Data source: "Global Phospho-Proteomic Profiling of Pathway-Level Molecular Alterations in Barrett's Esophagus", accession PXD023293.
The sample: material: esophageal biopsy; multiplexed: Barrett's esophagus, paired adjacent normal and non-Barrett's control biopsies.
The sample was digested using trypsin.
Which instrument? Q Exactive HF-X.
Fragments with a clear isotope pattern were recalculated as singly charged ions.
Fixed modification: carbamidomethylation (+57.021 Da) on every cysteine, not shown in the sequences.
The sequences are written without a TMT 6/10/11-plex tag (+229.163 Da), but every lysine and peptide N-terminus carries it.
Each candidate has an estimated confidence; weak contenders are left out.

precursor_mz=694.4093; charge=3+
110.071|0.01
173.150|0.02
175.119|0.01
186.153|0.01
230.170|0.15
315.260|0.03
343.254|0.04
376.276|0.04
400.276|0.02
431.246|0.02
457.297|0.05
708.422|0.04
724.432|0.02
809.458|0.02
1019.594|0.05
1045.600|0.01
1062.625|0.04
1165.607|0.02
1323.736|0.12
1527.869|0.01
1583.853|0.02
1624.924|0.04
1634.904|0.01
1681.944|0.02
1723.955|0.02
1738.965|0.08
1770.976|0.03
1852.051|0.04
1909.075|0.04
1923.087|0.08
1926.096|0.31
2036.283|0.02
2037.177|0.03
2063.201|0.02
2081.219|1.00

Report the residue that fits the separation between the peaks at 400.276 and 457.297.
Gap of 57.021 observed, consistent with residue mass 57.021 for glycine (G).

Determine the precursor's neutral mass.
2080.206 Da. Working: subtract the proton mass 1.00728 from the m/z, then multiply by 3.

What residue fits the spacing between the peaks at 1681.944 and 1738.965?
gap=57.021; residue=glycine (G); residue mass=57.021

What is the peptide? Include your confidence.
LGGPPGPTRPLTSSSAK, almost certain, 99%

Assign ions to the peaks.
intact tag (230.17), a1 (315.26), b1 (343.25), y1 (376.28), b2 (400.28), b3 (457.30), b6 (708.42), y6 (809.46), y8 (1019.59), b9-NH3 (1045.60), b9 (1062.63), y13 (1527.87), y14 (1624.92), b15 (1634.90), y15 (1681.94), y16 (1738.97), prec (2081.22)

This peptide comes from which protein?
Tether containing UBX domain for GLUT4 (ASPSCR1, Q9BZE9), residues 252 to 268.

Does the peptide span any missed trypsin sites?
None.